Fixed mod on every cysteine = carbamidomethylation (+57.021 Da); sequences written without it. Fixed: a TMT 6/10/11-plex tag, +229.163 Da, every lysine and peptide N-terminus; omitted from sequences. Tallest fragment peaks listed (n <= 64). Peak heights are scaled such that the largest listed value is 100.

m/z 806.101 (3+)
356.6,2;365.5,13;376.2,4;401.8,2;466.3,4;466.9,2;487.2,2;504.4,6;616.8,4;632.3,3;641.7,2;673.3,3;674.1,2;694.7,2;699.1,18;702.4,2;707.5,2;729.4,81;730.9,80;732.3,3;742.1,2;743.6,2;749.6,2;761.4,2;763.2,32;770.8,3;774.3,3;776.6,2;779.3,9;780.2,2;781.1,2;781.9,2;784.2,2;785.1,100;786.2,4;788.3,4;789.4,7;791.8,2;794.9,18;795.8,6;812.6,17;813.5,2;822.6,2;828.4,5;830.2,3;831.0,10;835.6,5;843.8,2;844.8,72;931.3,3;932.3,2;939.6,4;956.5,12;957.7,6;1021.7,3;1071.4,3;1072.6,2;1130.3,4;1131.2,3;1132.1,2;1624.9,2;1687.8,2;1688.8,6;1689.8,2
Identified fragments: {"y1": 376.2, "y2": 504.4, "y3": 632.3, "y4": 729.4, "y4++": 365.5, "y5": 828.4, "y6": 956.5, "b6++": 466.3, "b9++": 616.8, "b11++": 730.9, "b12++": 794.9, "b13": 1687.8, "b13++": 844.8, "y6-NH3": 939.6, "b13-H2O++": 835.6, "y6 M+1": 957.7}
Sequence: LRSSEEGPM[Oxidation]LDQVPQQK (confidence 0.99)
Modified residues: oxidation on M9 | Calculated monoisotopic mass: 2415.2834 Da | Bonds covered: 8 of 16 | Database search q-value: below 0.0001 | Precursor neutral mass: 2415.281 Da

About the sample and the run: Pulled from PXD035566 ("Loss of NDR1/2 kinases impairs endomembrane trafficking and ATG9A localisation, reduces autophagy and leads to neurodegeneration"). Biological source: Mus musculus. Experimental condition: strain: C57BL/6J background; material: hippocampus; time: postnatal day 20; extract: total proteome (phospho-enrichment flow-through), high-pH reversed-phase fraction; tmt mix: 5 control and 5 Ndr1/2 double knockout hippocampi; fraction: high-pH fraction 4. The digestion used trypsin. How were the spectra acquired? On Orbitrap Eclipse, using CID. Fragment masses are of low resolution, good to about 0.5 m/z.